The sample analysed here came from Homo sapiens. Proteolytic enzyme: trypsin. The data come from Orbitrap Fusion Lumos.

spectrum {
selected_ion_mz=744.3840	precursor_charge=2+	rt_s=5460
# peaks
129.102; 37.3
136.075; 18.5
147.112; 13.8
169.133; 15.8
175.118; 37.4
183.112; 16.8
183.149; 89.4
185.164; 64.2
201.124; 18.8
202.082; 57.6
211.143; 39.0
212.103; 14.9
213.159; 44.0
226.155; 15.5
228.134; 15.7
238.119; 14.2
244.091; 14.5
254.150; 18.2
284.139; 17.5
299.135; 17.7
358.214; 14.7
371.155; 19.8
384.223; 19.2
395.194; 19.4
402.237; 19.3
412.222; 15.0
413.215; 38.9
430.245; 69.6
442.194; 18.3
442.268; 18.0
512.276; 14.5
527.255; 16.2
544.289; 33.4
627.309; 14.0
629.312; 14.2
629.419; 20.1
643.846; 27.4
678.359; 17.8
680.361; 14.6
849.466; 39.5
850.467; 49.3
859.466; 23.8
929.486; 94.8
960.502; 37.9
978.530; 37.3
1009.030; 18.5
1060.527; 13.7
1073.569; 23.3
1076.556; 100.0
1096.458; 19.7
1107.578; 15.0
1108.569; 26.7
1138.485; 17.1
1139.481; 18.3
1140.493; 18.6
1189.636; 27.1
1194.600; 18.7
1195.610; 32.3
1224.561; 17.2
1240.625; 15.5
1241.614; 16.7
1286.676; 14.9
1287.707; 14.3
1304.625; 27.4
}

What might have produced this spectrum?
SNPLFGQTVNPWK
Assignment confidence: 0.99
Next best: none in contention

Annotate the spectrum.
129.102: y1-H2O; 147.112: y1; 202.082: b2; 299.135: b3; 358.214: internal PLF; 384.223: a4; 395.194: b4-NH3; 412.222: b4; 413.215: y3-NH3; 430.245: y3; 527.255: y4-NH3; 544.289: y4; 643.846: y11++; 929.486: y8; 1076.556: y9; 1189.636: y10; 1286.676: y11

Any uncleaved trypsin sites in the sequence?
Count: 0.

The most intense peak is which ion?
The m/z 1076.556 peak is y9, meaning the last 9 residues (FGQTVNPWK), charge 1+.

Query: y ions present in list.
y1, y3, y4, y8, y9, y10 and y11.

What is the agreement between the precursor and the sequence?
That is an error of -2.3 ppm, since the calculated m/z is 744.3857.